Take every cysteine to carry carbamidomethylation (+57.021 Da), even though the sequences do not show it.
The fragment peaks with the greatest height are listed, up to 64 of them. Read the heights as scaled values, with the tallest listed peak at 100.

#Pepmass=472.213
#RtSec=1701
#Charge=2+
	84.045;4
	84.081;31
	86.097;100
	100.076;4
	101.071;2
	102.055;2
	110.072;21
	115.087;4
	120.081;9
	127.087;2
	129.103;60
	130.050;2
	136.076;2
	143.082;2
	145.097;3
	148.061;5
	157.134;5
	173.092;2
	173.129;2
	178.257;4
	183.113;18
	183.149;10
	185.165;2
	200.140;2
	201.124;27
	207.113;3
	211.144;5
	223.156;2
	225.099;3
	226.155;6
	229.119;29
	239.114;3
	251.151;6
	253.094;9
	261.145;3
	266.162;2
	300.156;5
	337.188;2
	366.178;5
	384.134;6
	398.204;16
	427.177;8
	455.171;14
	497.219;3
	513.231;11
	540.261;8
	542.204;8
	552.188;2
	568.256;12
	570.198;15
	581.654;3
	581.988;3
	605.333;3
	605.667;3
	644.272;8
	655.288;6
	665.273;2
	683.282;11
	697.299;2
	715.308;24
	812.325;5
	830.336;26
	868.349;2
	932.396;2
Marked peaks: {"148.061": "y_1", "261.145": "y_2", "398.204": "y_3", "513.231": "y_4", "644.272": "y_5", "715.308": "y_6", "830.336": "y_7", "229.119": "b_2", "300.156": "b_3", "683.282": "b_6", "130.050": "y_1-H2O", "697.299": "y_6-H2O", "812.325": "y_7-H2O", "665.273": "b_6-H2O", "201.124": "a_2", "655.288": "a_6", "223.156": "internal HL-CO", "225.099": "internal DH-CO", "251.151": "internal HL", "253.094": "internal DH", "366.178": "internal DHL", "384.134": "internal MDH", "455.171": "internal AMDH", "497.219": "internal MDHL", "84.045": "immonium E-H2O", "86.097": "immonium L/I", "102.055": "immonium E", "110.072": "immonium H"}
Best hit: LDAMDHLE, 0.99
Modifications: none; Formula: C39H62N10O15S; Backbone bonds with an ion: 7 of 7; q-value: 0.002; Species: Homo sapiens; Residues whose order the peaks leave open: none

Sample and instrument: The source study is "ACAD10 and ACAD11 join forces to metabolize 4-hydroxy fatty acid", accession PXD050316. Species of origin: Homo sapiens. Recorded for this sample: material: cell lysate affinity pull-down; extract: anti-HA pull-down. Proteins were proteolysed with Glu-C. Measured on Orbitrap Fusion Lumos (HCD).